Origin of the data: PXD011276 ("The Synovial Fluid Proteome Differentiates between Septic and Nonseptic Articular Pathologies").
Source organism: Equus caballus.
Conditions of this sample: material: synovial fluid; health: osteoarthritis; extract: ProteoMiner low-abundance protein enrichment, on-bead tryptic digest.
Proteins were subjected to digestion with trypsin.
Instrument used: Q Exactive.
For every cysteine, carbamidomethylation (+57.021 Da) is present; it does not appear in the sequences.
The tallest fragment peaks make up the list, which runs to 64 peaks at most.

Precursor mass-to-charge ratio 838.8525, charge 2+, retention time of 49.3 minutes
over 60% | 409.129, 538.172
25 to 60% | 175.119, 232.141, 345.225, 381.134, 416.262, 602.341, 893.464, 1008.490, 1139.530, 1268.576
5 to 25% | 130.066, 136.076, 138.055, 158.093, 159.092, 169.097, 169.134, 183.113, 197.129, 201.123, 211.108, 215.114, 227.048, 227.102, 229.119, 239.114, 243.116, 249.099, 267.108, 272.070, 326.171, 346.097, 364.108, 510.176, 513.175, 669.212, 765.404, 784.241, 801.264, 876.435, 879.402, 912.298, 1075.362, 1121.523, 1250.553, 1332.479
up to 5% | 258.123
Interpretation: CQ[Ammonia-loss]HEMDQYWAIGR (leaning)
Measured neutral mass: 1675.690 Da
What each peak is: [(175.119, "y1"), (232.141, "y2"), (345.225, "y3"), (416.262, "y4"), (602.341, "y5"), (765.404, "y6"), (893.464, "y7"), (1008.490, "y8"), (1139.530, "y9"), (1268.576, "y10"), (272.070, "b2"), (409.129, "b3"), (538.172, "b4"), (669.212, "b5"), (784.241, "b6"), (912.298, "b7"), (1075.362, "b8"), (1332.479, "b10"), (158.093, "y1-NH3"), (215.114, "y2-NH3"), (876.435, "y7-NH3"), (1121.523, "y9-H2O"), (1250.553, "y10-H2O"), (381.134, "a3"), (510.176, "a4"), (239.114, "internal HE-CO"), (249.099, "internal Q[Ammonia-loss]H"), (258.123, "internal WA"), (267.108, "internal HE"), (513.175, "internal HEMD"), (136.076, "immonium Y"), (159.092, "immonium W")]